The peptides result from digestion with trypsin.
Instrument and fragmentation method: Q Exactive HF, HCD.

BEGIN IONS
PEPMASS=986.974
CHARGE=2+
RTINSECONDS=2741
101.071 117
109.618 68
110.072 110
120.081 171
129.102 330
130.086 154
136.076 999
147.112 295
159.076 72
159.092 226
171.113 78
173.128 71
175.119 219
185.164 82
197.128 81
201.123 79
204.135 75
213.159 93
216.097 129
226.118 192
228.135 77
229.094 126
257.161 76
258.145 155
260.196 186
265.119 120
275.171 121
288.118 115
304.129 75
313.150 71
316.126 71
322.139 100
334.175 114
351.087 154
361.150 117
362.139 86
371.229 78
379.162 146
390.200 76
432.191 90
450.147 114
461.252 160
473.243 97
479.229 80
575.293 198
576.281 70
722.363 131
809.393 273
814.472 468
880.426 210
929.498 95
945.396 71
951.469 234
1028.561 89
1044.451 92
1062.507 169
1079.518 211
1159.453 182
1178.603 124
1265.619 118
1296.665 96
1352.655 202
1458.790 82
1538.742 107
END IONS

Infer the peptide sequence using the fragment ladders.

Neutral precursor mass: 1971.933 Da, from m/z 986.974 at charge 2+.

y ladder from the C-terminus, baseline water + proton = 19.018:
y1 147.112: +128.094 = K
y2 275.171: +128.059 = Q
y3 461.252: +186.081 = W
y4 575.293: +114.041 = N
y5 722.363: +147.070 = F
y6 809.393: +87.030 = S
y7 880.426: +71.033 = A
y8 951.469: +71.043 = A
y9 1079.518: +128.049 = Q
y10 1178.603: +99.085 = V
y11 1265.619: +87.016 = S
y12 1352.655: +87.036 = S
Subtracting the last y ion from MH+: 620.29 = a stretch of undetermined residues

The b ladder begins at 1.007 (a proton) and is read from the N-terminus:
b2 171.113: +170.106 = a gap (could be A + V, or G + L/I, in either order)
b3 334.175: +163.062 = Y

b 334.175 plus y 1352.655 differs from the neutral mass plus two protons by 287.12 = a gap (could be T + W, in either order)

From these steps alone: <170.106>Y<287.12>SSVQAASFNWQK.

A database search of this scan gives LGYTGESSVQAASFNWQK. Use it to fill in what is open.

LG accounts for the 170.106 gap (calc. 170.106).
TGE accounts for the 287.12 gap (calc. 287.112).
Total: 1971.933 Da calculated, 1971.933 Da from the precursor.

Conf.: 99%
Peak identities: 136.076 [imm Y]; 129.102 [y1-18]; 147.112 [y1]; 809.393 [y6]; 951.469 [y8]; 159.092 [imm W]; 1079.518 [y9]; 880.426 [y7]; 1352.655 [y12]; 575.293 [y4]; 120.081 [imm F]; 1062.507 [y9-17]; 461.252 [y3]; 258.145 [y2-17]; 130.086 [y1-17]; 379.162 [int(GYTG)]; 722.363 [y5]; 1178.603 [y10]; 275.171 [y2]; 265.119 [int(YT)]; 1265.619 [y11]; 101.071 [imm Q]; 288.118 [int(TGE)]; 334.175 [b3]; 1538.742 [y14]; 322.139 [int(GYT)]; 171.113 [b2]; 228.135 [int(VQ)]; 257.161 [y2-18]; 304.129 [int(GYT-18)]; 159.076 [int(TG)]